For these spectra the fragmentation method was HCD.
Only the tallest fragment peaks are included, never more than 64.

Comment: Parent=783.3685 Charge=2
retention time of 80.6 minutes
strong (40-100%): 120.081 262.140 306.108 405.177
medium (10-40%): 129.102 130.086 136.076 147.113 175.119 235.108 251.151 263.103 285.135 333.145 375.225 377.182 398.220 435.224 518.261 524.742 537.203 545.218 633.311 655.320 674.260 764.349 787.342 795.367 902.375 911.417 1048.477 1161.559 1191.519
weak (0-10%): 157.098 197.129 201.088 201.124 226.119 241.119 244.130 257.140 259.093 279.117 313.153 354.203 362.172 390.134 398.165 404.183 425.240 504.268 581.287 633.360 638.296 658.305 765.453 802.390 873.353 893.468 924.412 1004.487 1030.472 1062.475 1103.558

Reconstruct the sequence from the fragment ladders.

The precursor ion (m/z 783.3685, charge 2+) has a neutral mass of 1564.722 Da.

The y series goes from the C-terminus, and its starting value is water plus a proton (19.018):
y1 147.113: +128.095 = K
y2 262.140: +115.027 = D
y3 375.225: +113.085 = L/I
y4 504.268: +129.043 = E
y5 633.311: +129.043 = E
y6 764.349: +131.038 = M
y7 911.417: +147.068 = F
y8 1048.477: +137.060 = H
y9 1161.559: +113.082 = L/I
The gap from the last y ion to the whole peptide (MH+) is 404.17, which corresponds to an unresolved gap

Series: b; read from: N-terminus; start: a proton (1.007):
b(n) 306.108: +305.101 = an unresolved gap
b(n) 405.177: +99.069 = V
b(n) 518.261: +113.084 = L/I
b(n) 655.320: +137.059 = H
b(n) 802.390: +147.070 = F
b(n) 1062.475: +260.085 = a gap that may be E + M (this step gives no order)
b(n) 1191.519: +129.044 = E
Step from the last b ion to MH+ less water: 356.20 = an unresolved gap

Combined: (305.101 Da)VLHFMEELDK. These steps give only the mass of each gap. Mass does not tell L from I, so L stands for either.

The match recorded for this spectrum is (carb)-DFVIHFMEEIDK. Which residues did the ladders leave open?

- (carb)-DF: calculated 305.101, observed 305.101
Calculated mass 1564.723 Da; observed 1564.722 Da.

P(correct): 0.99
Annotation: y1 at 147.113; y2 at 262.140; y3 at 375.225; y4 at 504.268; y5 at 633.311; y6 at 764.349; y7 at 911.417; y8 at 1048.477; y8++ at 524.742; y9 at 1161.559; y9++ at 581.287; b2 at 306.108; b3 at 405.177; b4 at 518.261; b5 at 655.320; b6 at 802.390; b8 at 1062.475; b9 at 1191.519; y1-H2O at 129.102; y1-NH3 at 130.086; y2-H2O at 244.130; y8-H2O at 1030.472; a3 at 377.182; IH internal at 251.151; HF-CO internal at 257.140; EE internal at 259.093; FM internal at 279.117; HF internal at 285.135; MEE internal at 390.134; IHF internal at 398.220; FMEE internal at 537.203; HFME internal at 545.218; imm. F at 120.081